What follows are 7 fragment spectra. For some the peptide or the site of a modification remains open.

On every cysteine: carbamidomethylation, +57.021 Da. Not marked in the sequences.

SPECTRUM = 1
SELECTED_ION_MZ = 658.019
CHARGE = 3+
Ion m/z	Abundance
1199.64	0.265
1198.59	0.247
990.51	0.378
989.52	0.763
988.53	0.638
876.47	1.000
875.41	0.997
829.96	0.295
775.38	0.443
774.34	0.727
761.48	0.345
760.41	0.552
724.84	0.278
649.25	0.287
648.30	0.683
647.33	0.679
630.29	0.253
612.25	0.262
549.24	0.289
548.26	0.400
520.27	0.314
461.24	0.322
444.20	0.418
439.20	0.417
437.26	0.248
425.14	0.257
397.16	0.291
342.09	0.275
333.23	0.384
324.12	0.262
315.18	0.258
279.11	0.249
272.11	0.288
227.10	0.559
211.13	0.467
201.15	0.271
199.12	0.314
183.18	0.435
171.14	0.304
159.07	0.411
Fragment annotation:
y3 +SVK 333.23
y4 +Q 461.24
y5 +W 647.33
y5^2 324.12
y6 +L 760.41
y7 +D 875.41
y8 +I 988.53
y10 +PI 1198.59
b2 +IG 171.14
b5 +VDY 548.26
b7 +PE 774.34
y3-H2O 315.18
y4-NH3 444.20
y5-NH3 630.29
imm W 159.07
y6+i 761.48
b7+i 775.38
Peptide call: IGVDYPEPIIDLWQSVK
Reliability: 0.99
Taxon: Trichodesmium erythraeum | Order taken from the database: I1-G2, V3-Y5, P6-E7, P8-I9, S15-K17

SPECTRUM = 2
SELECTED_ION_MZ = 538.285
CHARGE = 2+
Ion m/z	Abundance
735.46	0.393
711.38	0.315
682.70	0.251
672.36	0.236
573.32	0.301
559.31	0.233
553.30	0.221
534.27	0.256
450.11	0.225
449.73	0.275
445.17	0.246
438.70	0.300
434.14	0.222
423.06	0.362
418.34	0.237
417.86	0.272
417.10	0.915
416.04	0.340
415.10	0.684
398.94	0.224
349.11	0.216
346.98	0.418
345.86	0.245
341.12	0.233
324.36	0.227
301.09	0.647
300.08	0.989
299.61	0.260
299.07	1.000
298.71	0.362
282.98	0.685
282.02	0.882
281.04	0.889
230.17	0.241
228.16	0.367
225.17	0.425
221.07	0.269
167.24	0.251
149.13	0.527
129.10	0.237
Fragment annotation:
y3 +DSK 349.11
y7 735.46
b2 +GA 129.10
b3 +V 228.16
b4 +I 341.12
Peptide call: GAVIAESVDSK
Reliability: 0.90
Taxon: Trichodesmium erythraeum | Order taken from the database: G1-A2, A5-V8, D9-K11

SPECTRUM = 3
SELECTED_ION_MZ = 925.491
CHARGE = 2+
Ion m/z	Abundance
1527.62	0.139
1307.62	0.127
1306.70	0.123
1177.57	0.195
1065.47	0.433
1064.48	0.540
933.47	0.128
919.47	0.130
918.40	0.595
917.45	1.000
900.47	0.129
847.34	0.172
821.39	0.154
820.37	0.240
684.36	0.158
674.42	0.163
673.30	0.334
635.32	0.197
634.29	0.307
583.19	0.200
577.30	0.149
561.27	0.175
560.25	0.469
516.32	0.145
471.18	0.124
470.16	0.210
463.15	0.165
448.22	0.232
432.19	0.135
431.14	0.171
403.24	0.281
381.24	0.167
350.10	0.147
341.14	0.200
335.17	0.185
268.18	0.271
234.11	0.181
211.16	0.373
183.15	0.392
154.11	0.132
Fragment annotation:
y2 +SK 234.11
y3 +T 335.17
y4 +L 448.22
y5 +E 577.30
y6 +G 634.29
y7 +W 820.37
y8 +P 917.45
y9 +F 1064.48
y10 +I 1177.57
y11 +E 1306.70
b2 +LP 211.16
b4 +LG 381.24
b6 +YE 673.30
b8 +IF 933.47
y4-NH3 431.14
y5-NH3 560.25
y8-NH3 900.47
a2 183.15
a5 516.32
y5-NH3+i 561.27
b6+i 674.42
y7+i 821.39
y8+i 918.40
y9+i 1065.47
y11+i 1307.62
Peptide call: LPLGYEIFPWGELTSK
Reliability: 0.99
Taxon: Trichodesmium erythraeum | Order taken from the database: L1-P2, L3-G4, S15-K16

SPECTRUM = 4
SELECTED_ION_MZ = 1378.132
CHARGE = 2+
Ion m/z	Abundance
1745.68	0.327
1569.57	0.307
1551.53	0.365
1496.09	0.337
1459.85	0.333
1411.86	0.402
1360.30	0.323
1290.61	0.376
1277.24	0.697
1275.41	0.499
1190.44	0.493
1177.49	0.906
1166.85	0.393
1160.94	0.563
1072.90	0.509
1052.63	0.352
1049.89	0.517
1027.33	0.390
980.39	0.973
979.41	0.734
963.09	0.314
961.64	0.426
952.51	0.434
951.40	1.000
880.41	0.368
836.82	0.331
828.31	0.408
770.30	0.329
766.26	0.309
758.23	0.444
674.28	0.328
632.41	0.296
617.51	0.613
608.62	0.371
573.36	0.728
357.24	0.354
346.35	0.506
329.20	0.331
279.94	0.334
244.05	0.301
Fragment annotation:
y3 +AQK 346.35
b5 617.51
b8 +QYA 979.41
b8-H2O 961.64
Peptide call: RMTVEQYAPEDNQAQEYDQLAQK
Reliability: 0.60

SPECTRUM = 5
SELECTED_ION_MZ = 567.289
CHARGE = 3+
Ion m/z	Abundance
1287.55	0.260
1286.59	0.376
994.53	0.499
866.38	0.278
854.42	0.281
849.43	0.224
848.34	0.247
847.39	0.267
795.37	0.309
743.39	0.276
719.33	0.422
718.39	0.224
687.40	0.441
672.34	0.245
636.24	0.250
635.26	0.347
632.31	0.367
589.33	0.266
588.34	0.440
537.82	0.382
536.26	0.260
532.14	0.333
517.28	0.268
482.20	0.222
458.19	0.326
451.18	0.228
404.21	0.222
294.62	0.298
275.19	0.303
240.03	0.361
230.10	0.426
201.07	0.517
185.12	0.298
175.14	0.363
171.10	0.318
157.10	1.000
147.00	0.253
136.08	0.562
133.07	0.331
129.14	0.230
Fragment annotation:
y1 +K 147.00
y2 +K 275.19
y3 +E 404.21
y4 +L 517.28
y5 +D 632.31
y6 +Y 795.37
y7 +A 866.38
y8 +Q 994.53
y10 +YE 1286.59
b2 +AI 185.12
a2 157.10
y1-H2O or y2-H2O^2 129.14
imm Y 136.08
y10+i 1287.55
Peptide call: AITQYEQAYDLEKK
Reliability: 0.99
Taxon: Trichodesmium erythraeum | Order taken from the database: A1-I2, T3-Q4, Y5-E6

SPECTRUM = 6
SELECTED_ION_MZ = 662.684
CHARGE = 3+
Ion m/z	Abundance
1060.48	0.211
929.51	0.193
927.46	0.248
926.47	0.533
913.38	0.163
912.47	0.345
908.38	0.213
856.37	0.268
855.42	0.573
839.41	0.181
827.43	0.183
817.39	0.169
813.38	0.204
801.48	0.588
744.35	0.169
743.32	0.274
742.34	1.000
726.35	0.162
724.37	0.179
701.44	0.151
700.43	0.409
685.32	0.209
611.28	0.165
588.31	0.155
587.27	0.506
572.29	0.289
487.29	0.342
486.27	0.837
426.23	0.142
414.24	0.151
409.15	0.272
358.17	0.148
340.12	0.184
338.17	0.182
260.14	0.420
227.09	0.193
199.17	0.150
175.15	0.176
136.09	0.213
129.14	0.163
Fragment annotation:
y2 +LK 260.14
y4 +PE 486.27
y5 +T 587.27
y6 +L 700.43
y7 +T 801.48
y8 +Q 929.51
y9 +M 1060.48
b3 +AEH 338.17
b4 +A 409.15
b5 +Y 572.29
b6 +L 685.32
b7 +G 742.34
b8 +I 855.42
b9 +A 926.47
y1-H2O 129.14
b7-H2O 724.37
a8 827.43
imm Y 136.09
y4+i 487.29
y5+i 588.31
y6+i 701.44
b7+i 743.32
b8+i 856.37
b9+i 927.46
Peptide call: AEHAYLGIAMQTLTPELK
Reliability: 0.99
Taxon: Trichodesmium erythraeum | Order taken from the database: A1-H3, P15-E16, L17-K18

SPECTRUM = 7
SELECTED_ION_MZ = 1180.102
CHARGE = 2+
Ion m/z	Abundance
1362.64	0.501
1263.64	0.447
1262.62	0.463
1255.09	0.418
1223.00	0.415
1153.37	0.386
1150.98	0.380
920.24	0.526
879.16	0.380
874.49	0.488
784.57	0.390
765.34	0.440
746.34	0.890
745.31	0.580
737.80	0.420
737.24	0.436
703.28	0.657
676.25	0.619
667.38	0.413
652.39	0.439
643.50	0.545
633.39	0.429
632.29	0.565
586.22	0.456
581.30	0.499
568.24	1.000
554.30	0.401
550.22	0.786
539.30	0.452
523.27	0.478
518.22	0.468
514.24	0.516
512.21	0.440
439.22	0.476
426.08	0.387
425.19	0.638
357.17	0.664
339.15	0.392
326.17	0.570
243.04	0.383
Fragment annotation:
y4 518.22
y5 +N 632.29
y6 +L 745.31
y7 +E 874.49
y10^2 +STV 581.30
y11 +T 1262.62
y13^2 +EV 746.34
b2 +EL 243.04
b3 +N 357.17
b5 +QT 586.22
b3-H2O 339.15
b5-H2O 568.24
b6-H2O 667.38
y11+i 1263.64
Peptide call: ELNQTVLAEVTSTVELNENQK
Reliability: 0.99
Taxon: Trichodesmium erythraeum | Order taken from the database: E1-L2, Q4-T5, V6-A8, E9-V10, S12-V14, E18-K21

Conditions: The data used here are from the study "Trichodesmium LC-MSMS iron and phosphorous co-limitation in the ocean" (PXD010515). The specimen is from Trichodesmium erythraeum IMS101. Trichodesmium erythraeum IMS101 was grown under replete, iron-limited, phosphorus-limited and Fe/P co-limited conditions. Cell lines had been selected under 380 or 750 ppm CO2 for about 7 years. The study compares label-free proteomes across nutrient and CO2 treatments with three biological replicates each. Conditions of this sample: strain: IMS101. Digested with trypsin. Note that the instrument was Orbitrap Fusion. Low-resolution MS/MS; allow 0.5 m/z on fragment masses.